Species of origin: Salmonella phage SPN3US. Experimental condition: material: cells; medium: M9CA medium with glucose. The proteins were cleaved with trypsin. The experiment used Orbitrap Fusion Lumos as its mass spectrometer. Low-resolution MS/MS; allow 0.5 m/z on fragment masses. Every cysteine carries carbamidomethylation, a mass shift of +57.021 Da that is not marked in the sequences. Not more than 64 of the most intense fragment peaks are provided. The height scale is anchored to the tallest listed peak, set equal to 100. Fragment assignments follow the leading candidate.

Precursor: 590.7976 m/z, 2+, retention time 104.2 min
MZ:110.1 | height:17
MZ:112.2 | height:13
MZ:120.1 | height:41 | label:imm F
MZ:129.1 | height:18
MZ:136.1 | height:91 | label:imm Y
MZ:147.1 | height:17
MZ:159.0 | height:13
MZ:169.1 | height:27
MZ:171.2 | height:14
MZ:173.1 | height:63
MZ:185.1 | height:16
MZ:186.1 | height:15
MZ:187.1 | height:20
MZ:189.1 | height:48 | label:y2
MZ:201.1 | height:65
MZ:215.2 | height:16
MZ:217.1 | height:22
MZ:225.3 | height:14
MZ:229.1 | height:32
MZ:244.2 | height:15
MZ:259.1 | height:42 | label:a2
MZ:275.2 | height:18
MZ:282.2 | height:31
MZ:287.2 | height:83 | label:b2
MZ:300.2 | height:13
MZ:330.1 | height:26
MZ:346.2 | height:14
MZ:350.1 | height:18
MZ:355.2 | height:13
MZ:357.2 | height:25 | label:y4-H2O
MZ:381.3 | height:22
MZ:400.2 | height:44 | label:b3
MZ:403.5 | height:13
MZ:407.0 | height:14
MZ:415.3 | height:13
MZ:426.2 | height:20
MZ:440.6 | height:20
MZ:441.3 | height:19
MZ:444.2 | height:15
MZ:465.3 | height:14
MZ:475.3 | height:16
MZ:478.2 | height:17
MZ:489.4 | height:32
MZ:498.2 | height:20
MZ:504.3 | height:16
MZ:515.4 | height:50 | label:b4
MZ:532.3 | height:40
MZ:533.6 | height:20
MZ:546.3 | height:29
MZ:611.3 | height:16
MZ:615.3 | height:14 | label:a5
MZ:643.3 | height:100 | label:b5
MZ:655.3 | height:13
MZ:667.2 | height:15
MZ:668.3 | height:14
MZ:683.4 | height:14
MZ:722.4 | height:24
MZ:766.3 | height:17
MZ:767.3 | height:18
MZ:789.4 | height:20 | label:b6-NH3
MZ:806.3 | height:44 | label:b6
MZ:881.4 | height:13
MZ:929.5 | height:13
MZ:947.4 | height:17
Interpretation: (+26.02)-FLLDQYADIG
Estimated probability: 0.90
Alternative assignments: nothing close
PTMs: an acetaldehyde adduct on the N-terminus
Theoretical neutral mass: 1179.5812 Da
Precursor error: -0.5 ppm
Share of listed intensity explained: 37%
Cleavages seen: 6 of 9
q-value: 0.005
Protein match: Uncharacterized protein (SPN3US_0039, G5DED2)
Position in protein: 647-656